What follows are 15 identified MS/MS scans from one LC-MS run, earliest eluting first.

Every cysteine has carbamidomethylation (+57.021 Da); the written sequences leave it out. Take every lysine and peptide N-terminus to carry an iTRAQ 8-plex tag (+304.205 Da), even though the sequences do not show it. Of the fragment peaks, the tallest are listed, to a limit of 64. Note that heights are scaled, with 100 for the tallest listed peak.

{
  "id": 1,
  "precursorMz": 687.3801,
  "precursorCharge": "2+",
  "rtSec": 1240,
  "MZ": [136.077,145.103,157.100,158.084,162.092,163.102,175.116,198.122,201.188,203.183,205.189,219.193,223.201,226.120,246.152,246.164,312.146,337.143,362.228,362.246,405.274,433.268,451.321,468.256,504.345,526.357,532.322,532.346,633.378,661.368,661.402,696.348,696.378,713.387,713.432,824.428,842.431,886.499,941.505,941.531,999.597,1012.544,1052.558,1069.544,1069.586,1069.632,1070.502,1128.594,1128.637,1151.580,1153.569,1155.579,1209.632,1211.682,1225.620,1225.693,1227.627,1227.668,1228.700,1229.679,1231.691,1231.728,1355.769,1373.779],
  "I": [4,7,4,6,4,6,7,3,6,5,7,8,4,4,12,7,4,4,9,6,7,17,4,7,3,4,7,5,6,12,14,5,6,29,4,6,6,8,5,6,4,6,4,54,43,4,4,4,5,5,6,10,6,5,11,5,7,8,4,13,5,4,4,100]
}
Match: GAVEPQLEAR
Probability correct: 99%
Theoretical neutral mass: 1372.7617 Da | From protein: Calponin-homology (CH) domain-containing protein (FLNA, A0ABI7VSR4) | Residues: 428-437 | Neutral mass: 1372.746 Da
Labelled peaks:
y1	175.116
y2	246.152
b1	362.228
a2	405.274
b2	433.268
a3	504.345
b3	532.346
y6-NH3	696.378
y6	713.387
y7-H2O	824.428
y7	842.431
b6	886.499
y8	941.505
b7	999.597
y9	1012.544
b8	1128.637

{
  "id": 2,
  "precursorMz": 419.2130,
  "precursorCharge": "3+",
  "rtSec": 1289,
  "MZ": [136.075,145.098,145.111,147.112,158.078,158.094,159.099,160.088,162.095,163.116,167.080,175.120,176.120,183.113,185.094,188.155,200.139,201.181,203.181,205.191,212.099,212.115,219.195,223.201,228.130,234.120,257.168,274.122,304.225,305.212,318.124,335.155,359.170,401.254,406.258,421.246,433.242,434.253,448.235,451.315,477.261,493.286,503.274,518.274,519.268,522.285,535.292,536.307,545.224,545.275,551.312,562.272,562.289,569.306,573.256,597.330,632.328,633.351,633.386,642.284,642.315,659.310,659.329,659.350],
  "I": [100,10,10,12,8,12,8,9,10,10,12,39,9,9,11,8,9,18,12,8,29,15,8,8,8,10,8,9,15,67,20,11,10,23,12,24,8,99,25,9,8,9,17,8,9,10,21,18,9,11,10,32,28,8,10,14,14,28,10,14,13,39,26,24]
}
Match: EYPNLCR
Probability correct: 99%
Theoretical neutral mass: 1254.6334 Da | From protein: Lactotransferrin (LTF, A0ABI7ZHK1) | Residues: 184-190 | Neutral mass: 1254.617 Da
Labelled peaks:
immonium Y	136.075
y1-NH3	158.094
y1	175.120
cleaved tag	305.212
y2-NH3	318.124
y2	335.155
a1	406.258
b1	434.253
y3	448.235
y4	562.272
b2	597.330
y5-NH3	642.315
y5	659.329

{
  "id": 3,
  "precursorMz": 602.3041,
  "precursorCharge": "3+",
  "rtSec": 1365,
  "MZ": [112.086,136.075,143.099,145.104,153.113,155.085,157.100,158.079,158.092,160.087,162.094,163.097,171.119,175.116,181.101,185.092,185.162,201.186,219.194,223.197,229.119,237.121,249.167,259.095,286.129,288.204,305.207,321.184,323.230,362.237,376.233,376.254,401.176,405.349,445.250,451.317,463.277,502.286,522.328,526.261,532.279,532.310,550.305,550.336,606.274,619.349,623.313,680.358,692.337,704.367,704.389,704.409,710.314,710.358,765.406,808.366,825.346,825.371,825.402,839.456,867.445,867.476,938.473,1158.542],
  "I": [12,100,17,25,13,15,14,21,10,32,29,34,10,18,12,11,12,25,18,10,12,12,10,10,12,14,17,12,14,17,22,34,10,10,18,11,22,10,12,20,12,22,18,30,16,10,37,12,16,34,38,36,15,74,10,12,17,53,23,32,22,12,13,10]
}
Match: ASSPGYIDSPTYSR
Probability correct: 99%
Theoretical neutral mass: 1803.8946 Da | From protein: LIM zinc-binding domain-containing protein (ABLIM3, A0ABI7Z9R5) | Residues: 371-384 | Neutral mass: 1803.890 Da
Labelled peaks:
immonium R-NH3	112.086
immonium Y	136.075
y1-NH3	158.092
y1	175.116
b1	376.254
b2	463.277
a3	522.328
y4	526.261
b3-H2O	532.310
b3	550.305
y5	623.313
y6-H2O	692.337
b5	704.389
y6	710.358
y7	825.371
a6	839.456
b6	867.445
y8	938.473
y10	1158.542

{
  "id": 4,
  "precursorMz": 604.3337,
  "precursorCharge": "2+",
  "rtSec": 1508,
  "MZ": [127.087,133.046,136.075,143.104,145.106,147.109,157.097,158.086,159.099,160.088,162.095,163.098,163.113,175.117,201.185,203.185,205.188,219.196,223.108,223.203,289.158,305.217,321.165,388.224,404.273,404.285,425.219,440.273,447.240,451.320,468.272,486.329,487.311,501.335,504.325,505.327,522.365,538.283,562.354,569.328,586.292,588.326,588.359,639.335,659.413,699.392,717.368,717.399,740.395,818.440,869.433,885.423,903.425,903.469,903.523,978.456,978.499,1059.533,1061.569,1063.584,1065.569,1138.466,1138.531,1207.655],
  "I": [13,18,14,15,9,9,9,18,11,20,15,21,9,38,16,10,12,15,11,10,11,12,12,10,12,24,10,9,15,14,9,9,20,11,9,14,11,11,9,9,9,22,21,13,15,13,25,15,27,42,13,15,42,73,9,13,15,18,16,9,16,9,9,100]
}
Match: YTTLSYR
Probability correct: 90%
Theoretical neutral mass: 1206.6551 Da | Neutral mass: 1206.653 Da
Labelled peaks:
immonium Y	136.075
y1	175.117
y3	425.219
a1	440.273
b1	468.272
b2	569.328
y5	639.335
y6	740.395
precursor	1207.655

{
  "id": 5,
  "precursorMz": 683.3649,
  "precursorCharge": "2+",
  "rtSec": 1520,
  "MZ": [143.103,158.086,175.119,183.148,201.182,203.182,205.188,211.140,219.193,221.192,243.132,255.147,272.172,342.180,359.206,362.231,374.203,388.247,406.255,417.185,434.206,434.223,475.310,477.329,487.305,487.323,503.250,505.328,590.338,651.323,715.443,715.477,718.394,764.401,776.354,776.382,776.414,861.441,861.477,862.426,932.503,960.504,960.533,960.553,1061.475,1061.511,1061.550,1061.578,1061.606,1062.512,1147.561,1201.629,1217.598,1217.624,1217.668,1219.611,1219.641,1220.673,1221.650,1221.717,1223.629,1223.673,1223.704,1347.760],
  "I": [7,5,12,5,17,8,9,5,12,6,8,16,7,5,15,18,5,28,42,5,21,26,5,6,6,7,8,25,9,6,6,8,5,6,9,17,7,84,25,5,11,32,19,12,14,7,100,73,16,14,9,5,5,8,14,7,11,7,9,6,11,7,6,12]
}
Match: GLDGAVDMGAR
Probability correct: 90%
Theoretical neutral mass: 1364.7025 Da | From protein: Aldehyde dehydrogenase domain-containing protein (ALDH16A1, A0ABI7Z6V8) | Residues: 335-345 | Neutral mass: 1364.715 Da
Labelled peaks:
y1	175.119
b1	362.231
y4-NH3	417.185
y4	434.223
b2	475.310
b3	590.338
b5	718.394
y8	776.382
b7	932.503

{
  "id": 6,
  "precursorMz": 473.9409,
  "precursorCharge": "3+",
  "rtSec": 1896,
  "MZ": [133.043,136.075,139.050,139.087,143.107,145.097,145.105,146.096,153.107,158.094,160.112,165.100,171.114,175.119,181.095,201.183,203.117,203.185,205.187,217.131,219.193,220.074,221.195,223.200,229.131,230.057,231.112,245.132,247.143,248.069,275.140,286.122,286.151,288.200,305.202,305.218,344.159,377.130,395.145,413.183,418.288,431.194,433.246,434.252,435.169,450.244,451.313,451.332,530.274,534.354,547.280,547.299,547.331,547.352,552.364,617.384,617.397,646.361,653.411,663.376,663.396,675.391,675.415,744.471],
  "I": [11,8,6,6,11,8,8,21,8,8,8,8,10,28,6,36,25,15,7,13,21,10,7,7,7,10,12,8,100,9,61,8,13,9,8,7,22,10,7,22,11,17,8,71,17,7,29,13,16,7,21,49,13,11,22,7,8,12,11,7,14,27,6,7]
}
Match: EIQVVPFQR
Probability correct: 99%
Theoretical neutral mass: 1418.8189 Da | From protein: Inositol-1-monophosphatase (IMPA1, A0ABI7W7E2) | Residues: 305-313 | Neutral mass: 1418.801 Da
Labelled peaks:
y1-NH3	158.094
y1	175.119
y2-NH3	286.151
b1	434.252
y3	450.244
y4-NH3	530.274
y4	547.299
b2	547.331
y5	646.361
b3	675.391

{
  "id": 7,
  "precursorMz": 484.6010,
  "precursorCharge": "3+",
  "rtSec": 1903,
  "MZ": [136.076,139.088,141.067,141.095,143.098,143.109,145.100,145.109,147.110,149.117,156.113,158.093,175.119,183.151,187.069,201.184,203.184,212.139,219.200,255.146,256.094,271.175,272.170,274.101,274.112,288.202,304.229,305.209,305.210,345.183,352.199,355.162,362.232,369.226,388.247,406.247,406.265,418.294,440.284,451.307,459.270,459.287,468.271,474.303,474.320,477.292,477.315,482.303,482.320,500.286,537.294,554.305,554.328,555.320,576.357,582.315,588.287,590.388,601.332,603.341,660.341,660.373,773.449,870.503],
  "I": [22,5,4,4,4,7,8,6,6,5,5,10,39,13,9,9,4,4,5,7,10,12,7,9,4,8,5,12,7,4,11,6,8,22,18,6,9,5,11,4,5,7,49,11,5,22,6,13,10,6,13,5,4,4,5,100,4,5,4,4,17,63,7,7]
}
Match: YNPIGESVLR
Probability correct: 99%
Theoretical neutral mass: 1450.8087 Da | From protein: AMP deaminase (SIN3B, A0ABI7ZUY6) | Residues: 590-599 | Neutral mass: 1450.781 Da
Labelled peaks:
immonium Y	136.076
y1-NH3	158.093
y1	175.119
internal GE	187.069
internal GES-H2O	256.094
y2-NH3	271.175
internal GES	274.101
y2	288.202
cleaved tag	305.210
a1	440.284
b1	468.271
y4	474.303
a2	554.328
b2	582.315
y5	603.341
y6	660.373
y7	773.449
y8	870.503

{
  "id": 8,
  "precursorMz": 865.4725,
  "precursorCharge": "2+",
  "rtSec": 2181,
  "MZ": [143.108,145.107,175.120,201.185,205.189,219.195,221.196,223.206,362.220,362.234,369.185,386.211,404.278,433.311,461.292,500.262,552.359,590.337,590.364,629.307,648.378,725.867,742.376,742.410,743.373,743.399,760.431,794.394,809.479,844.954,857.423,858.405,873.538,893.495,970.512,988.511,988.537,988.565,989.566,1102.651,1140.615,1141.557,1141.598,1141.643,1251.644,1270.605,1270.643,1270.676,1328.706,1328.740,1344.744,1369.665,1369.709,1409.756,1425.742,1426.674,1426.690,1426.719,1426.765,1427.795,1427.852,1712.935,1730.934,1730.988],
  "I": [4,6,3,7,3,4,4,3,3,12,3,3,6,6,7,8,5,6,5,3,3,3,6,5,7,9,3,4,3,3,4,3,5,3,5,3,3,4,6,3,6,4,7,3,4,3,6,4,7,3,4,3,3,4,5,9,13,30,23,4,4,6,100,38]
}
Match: GVEGLIDIENPNR
Probability correct: 99%
Theoretical neutral mass: 1728.9313 Da | From protein: Casein kinase substrate phosphoprotein PP28 domain-containing protein (PDAP1, A0ABI7WC42) | Residues: 185-197 | Neutral mass: 1728.930 Da
Labelled peaks:
y1	175.120
b1	362.234
y3-NH3	369.185
y3	386.211
a2	433.311
y4	500.262
b3	590.337
y5	629.307
y6	742.376
y7	857.423
b6	873.538
y8	970.512
b7	988.565
y10	1140.615
y11-H2O	1251.644
b10	1344.744

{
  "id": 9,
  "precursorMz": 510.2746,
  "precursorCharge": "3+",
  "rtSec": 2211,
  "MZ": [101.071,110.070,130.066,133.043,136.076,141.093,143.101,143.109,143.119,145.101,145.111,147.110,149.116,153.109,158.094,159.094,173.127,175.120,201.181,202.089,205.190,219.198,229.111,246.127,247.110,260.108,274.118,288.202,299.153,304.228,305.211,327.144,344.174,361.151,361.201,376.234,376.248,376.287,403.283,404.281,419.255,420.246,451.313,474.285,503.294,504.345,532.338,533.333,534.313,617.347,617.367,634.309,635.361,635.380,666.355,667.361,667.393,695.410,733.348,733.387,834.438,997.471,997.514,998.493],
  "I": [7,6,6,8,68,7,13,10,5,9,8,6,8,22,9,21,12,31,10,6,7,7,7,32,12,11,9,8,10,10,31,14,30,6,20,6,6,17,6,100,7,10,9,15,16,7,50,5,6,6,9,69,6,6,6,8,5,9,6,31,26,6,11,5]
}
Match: VQYTVCIWR
Probability correct: 99%
Theoretical neutral mass: 1527.8175 Da | From protein: C4a anaphylatoxin (A0ABI7YU38) | Residues: 1570-1578 | Neutral mass: 1527.802 Da
Labelled peaks:
immonium Q	101.071
immonium C(cam)	133.043
immonium Y	136.076
y1-NH3	158.094
immonium W	159.094
y1	175.120
internal VC	260.108
y2-NH3	344.174
y2	361.201
a1	376.287
b1	404.281
y3	474.285
a2	504.345
b2	532.338
y4	634.309
b3	695.410
y5	733.387
y6	834.438
y7	997.514

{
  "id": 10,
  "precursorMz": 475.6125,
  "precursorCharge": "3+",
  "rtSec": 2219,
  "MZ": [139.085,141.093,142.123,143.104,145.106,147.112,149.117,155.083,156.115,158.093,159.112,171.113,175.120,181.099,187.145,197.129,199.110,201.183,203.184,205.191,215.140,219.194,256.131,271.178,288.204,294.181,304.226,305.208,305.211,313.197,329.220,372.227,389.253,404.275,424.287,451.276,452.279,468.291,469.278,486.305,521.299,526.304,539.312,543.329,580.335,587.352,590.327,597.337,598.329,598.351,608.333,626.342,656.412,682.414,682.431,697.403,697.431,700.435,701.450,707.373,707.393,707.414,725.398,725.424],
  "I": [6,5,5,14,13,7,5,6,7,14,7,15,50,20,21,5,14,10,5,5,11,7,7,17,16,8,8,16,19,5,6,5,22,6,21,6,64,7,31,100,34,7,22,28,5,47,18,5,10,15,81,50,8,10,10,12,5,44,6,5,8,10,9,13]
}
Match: FSSVLTPTLR
Probability correct: 99%
Theoretical neutral mass: 1423.8342 Da | Neutral mass: 1423.816 Da
Labelled peaks:
y1-NH3	158.093
internal TP-CO	171.113
y1	175.120
internal TP-H2O	181.099
internal LT-CO	187.145
internal LT-H2O	197.129
internal TP	199.110
internal LT	215.140
y2-NH3	271.178
y2	288.204
y5 2+	294.181
cleaved tag	305.211
y3-NH3	372.227
y3	389.253
a1	424.287
b1	452.279
y4-H2O	468.291
y4-NH3	469.278
y4	486.305
b2-H2O	521.299
b2	539.312
y5	587.352
a3	598.351
b3-H2O	608.333
b3	626.342
y6-H2O	682.431
y6	700.435
b4-H2O	707.393
b4	725.424

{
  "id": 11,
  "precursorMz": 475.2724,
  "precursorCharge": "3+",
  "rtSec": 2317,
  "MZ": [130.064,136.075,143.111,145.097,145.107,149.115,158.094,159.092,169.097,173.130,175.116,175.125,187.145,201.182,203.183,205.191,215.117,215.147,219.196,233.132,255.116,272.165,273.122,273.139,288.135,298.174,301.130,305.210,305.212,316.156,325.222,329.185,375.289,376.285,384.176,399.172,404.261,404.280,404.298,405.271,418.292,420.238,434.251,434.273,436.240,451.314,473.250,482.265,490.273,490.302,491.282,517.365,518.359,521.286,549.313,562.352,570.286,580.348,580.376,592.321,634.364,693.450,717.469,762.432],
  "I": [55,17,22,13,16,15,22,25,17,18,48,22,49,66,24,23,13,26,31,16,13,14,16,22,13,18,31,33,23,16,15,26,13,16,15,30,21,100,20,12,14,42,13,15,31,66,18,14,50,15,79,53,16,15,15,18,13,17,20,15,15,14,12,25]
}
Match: GETLGLIGFGR
Probability correct: 90%
Theoretical neutral mass: 1422.8138 Da | From protein: C-terminal binding protein 2 (CTBP2, A0ABI7WUZ7) | Residues: 712-722 | Neutral mass: 1422.795 Da
Labelled peaks:
y1-NH3	158.094
y1	175.116
y2-NH3	215.117
cleaved tag	305.212
b2	491.282
y5	549.313
b3	592.321
b5	762.432

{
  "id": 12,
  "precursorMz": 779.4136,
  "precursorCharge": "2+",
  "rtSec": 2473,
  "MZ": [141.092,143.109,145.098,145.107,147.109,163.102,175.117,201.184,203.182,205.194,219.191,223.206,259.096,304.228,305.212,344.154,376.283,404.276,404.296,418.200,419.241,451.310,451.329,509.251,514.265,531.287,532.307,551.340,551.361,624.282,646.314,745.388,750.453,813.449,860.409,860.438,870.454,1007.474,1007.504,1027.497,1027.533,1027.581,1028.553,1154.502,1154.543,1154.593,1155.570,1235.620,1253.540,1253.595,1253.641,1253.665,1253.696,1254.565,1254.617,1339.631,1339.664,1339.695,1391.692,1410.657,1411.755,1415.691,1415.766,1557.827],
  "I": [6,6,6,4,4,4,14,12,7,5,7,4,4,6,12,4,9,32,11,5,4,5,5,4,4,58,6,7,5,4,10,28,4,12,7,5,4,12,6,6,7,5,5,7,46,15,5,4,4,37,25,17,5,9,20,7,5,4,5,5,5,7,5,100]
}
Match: VFFDVDIGGER
Probability correct: 99%
Theoretical neutral mass: 1556.8142 Da | From protein: Peptidyl-prolyl cis-trans isomerase D (PPID, G3XEW7) | Residues: 18-28 | Neutral mass: 1556.813 Da
Labelled peaks:
y1	175.117
cleaved tag	305.212
y3-NH3	344.154
a1	376.283
b1	404.276
y4	418.200
y5-NH3	514.265
y5	531.287
b2	551.340
y6	646.314
y7	745.388
b4	813.449
y8	860.409
y9	1007.474
b6	1027.533
y10	1154.543

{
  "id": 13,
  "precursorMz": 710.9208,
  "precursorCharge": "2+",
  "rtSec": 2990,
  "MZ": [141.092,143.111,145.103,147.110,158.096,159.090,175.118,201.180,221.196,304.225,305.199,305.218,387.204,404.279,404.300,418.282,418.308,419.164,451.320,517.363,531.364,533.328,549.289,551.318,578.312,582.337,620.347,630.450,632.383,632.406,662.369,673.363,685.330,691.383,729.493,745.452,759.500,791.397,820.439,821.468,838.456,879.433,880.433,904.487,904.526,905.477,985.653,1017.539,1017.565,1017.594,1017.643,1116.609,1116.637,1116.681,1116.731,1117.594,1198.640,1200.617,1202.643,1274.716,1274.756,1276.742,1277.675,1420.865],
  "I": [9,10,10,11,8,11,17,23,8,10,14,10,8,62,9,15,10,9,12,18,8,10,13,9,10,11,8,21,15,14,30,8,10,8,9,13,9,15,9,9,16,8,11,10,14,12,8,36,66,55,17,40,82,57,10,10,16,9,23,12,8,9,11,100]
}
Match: VLIEILCTR
Probability correct: 99%
Theoretical neutral mass: 1419.8426 Da | From protein: Annexin (PPP3CB, A0ABI7ZKJ9) | Residues: 312-320 | Neutral mass: 1419.827 Da
Labelled peaks:
y1	175.118
y6-H2O 2+	387.204
b1	404.279
y3-NH3	419.164
b2	517.363
y4	549.289
b3	630.450
y5	662.369
b4	759.500
y6	791.397
y7	904.487
b6	985.653
y8	1017.565

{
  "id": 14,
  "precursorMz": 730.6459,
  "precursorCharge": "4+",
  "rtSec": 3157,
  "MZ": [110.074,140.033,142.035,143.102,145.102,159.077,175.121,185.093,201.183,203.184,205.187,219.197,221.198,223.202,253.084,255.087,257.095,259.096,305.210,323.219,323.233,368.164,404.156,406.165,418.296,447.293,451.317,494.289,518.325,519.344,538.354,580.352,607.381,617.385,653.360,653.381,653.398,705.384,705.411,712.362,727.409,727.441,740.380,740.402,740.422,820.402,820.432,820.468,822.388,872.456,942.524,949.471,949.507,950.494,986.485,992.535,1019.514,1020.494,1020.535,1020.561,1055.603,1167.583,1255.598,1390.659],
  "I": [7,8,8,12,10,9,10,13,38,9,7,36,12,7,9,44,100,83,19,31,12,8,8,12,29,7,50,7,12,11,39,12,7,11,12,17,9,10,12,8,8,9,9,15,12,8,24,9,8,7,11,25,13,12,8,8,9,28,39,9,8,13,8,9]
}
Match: LTADDEAFLSANAGAILSQFEK
Probability correct: 99%
Theoretical neutral mass: 2918.5487 Da | From protein: Beta-catenin-interacting ICAT domain-containing protein (LZIC, A0ABI8A655) | Residues: 178-199 | Neutral mass: 2918.554 Da
Labelled peaks:
cleaved tag	305.210
b1	418.296
y1	451.317
b2	519.344
y2	580.352
b4	705.411
y3	727.441
b5	820.432
y13 2+	820.468
y5	942.524
b6	949.471
b7	1020.535
y6	1055.603
b8	1167.583

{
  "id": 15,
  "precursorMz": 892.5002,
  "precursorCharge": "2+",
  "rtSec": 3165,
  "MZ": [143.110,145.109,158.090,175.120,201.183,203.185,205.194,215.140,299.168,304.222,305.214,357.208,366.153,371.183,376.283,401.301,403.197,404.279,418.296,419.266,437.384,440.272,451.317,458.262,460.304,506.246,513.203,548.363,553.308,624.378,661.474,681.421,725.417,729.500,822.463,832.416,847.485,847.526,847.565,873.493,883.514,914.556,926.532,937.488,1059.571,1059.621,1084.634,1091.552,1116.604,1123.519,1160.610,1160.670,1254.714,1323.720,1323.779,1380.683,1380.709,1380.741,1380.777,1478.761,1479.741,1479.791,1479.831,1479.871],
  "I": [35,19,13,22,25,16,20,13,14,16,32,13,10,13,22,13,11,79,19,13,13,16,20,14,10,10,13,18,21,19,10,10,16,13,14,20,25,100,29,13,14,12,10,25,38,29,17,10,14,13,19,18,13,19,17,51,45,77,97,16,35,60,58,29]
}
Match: VGYTPDWIFLLR
Probability correct: 99%
Theoretical neutral mass: 1782.9975 Da | Neutral mass: 1782.986 Da
Labelled peaks:
y1-NH3	158.090
y1	175.120
cleaved tag	305.214
a1	376.283
b1	404.279
y4	548.363
b3	624.378
b4	725.417
b5	822.463
y6	847.526
precursor-H2O 2+	883.514
b6	937.488
y8	1059.621
y9	1160.670
y10	1323.720
y11	1380.741

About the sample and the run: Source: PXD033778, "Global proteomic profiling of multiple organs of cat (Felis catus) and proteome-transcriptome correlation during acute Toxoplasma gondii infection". Derived from Felis catus. Conditions of this sample: time: 7 days post-infection. The digest was prepared with trypsin. Data were collected on TripleTOF 5600.